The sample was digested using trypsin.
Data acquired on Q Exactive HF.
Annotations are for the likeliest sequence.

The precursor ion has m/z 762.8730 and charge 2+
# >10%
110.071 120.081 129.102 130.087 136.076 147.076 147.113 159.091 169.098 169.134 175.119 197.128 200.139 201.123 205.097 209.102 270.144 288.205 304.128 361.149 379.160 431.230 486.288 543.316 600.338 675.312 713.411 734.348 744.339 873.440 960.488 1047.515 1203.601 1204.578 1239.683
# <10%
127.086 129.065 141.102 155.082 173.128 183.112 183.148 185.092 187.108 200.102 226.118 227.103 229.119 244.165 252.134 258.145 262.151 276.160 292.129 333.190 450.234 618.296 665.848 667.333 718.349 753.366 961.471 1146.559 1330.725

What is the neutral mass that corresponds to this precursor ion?
A neutral mass of 1523.731 Da follows from (m/z − 1.00728) × 2.

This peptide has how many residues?
Peptide length = 15 residues.

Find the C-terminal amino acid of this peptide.
It is lysine (K).

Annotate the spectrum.
immonium F	120.081
internal-GP-CO	127.086
y1-H2O+	129.102
y1-NH3+	130.087
a2+	147.076
y1+	147.113
internal-GP	155.082
internal-VS-H2O	169.098
internal-VS	187.108
internal-FG	205.097
y2-H2O+	258.145
y2+	276.160
internal-SFG	292.129
b3-H2O+	304.128
b4-H2O+	361.149
b4+	379.160
y4+	486.288
y5+	543.316
y6+	600.338
y13-NH3++	667.333
y7+	713.411
y8+	873.440
y9+	960.488
y10+	1047.515
y12+	1203.601

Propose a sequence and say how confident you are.
SSFGVSSC[Carbamidomethyl]LGGPLEK
P(correct): 99%
Competing matches: nothing close

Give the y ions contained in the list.
y1, y2, y4, y5, y6, y7, y8, y9, y10 and y12.

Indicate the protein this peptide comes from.
Laminin subunit alpha-3 (LAMA3, Q16787), residues 3143 to 3157.

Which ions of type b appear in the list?
b4.